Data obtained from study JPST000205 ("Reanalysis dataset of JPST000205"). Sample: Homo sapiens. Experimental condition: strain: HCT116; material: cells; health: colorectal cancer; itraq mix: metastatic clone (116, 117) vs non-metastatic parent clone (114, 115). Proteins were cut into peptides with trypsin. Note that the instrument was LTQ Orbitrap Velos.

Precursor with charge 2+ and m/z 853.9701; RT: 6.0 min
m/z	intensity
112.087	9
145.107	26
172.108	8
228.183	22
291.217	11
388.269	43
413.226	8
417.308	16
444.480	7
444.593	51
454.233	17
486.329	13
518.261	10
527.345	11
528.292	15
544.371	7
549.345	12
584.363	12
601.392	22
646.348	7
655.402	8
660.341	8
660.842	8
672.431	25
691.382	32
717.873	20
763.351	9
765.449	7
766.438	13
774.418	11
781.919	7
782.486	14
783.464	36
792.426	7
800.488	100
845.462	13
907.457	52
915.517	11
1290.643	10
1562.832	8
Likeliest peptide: [iTRAQ4plex]-K[iTRAQ4plex]C[Carbamidomethyl]NTDQAGRPK[iTRAQ4plex]
Confidence: near certain, 99%
PTMs: an iTRAQ 4-plex tag on the N-terminus, an iTRAQ 4-plex tag on K1, carbamidomethylation on C2 and an iTRAQ 4-plex tag on K11
Theoretical neutral mass: 1705.9259 Da
Mass error: -0.2 ppm
Share of listed intensity explained: 72%
Bond coverage: 9 of 10
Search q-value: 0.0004
Taxon: Homo sapiens
Order taken from the database: C2-N3
Peaks accounted for: {"immonium R-NH3": 112.087, "tag ion": 145.107, "y1": 291.217, "y2": 388.269, "internal QAGR": 413.226, "b1": 417.308, "b5++": 454.233, "b6++": 518.261, "y3-NH3": 527.345, "y3": 544.371, "a2": 549.345, "y4-NH3": 584.363, "y4": 601.392, "y5-NH3": 655.402, "b9++": 660.341, "b9++ 13C": 660.842, "y5": 672.431, "b3": 691.382, "b4-H2O": 774.418, "y6-NH3": 783.464, "b4": 792.426, "y6": 800.488, "parent-NH3++": 845.462, "b5": 907.457, "y7": 915.517, "y10": 1290.643}